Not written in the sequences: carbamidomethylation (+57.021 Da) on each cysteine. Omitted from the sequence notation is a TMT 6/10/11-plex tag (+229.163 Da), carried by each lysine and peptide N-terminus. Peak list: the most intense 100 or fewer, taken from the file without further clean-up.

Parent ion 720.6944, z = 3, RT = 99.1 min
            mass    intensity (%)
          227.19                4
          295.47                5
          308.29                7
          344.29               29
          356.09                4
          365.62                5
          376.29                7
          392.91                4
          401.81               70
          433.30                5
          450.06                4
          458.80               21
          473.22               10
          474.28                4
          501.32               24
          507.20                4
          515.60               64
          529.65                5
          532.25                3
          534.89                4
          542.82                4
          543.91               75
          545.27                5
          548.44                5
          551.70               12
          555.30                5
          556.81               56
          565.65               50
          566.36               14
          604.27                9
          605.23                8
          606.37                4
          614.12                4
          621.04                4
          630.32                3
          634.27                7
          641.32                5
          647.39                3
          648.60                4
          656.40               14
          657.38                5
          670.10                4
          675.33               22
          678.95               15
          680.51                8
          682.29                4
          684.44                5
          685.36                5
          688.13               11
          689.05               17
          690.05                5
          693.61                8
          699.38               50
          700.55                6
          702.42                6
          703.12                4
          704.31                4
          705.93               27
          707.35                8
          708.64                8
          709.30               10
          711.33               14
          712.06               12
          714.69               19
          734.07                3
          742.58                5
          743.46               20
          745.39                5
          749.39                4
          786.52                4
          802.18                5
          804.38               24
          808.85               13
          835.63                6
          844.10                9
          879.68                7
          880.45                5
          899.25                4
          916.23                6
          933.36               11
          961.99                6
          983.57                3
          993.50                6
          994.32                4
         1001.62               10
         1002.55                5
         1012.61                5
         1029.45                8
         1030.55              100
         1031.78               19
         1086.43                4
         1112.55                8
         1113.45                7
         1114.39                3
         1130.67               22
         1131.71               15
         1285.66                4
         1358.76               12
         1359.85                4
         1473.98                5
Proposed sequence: RWDDNLTPEEMAALNR (99%)
Formula: C89[13C]4H147N26[15N]O30S | Monoisotopic mass: 2159.0632 Da | Mass error: -0.9 ppm | Bond coverage: 10 of 15
Fragment annotation:
473.22 → y4+
675.33 → y6+
804.38 → y7+
933.36 → y8+
1030.55 → y9+
566.36 → y10++
1358.76 → y12+
344.29 → b3++
401.81 → b4++
1029.45 → b6+
1130.67 → b7+
678.95 → b9++
743.46 → b10++
808.85 → b11++
993.50 → b15++
555.30 → b2-NH3+
1112.55 → b7-H2O+
1001.62 → a6+
458.80 → b5++ or y8-NH3++
515.60 → y9++ or b6++
714.69 → precursor-H2O+++
474.28 → y4+ M+1
1113.45 → b7-H2O+ M+1
1131.71 → b7+ M+1
1359.85 → y12+ M+1

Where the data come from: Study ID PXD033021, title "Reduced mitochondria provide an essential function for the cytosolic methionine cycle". The sample was obtained from Paratrimastix pyriformis. Experimental condition: material: cells; tmt channels: differential centrifugation subcellular fractions (LOPIT). Proteolysis was carried out with trypsin. MS2 spectra: CID, acquired on Orbitrap Fusion. Expect fragment mass errors of up to 0.5 m/z.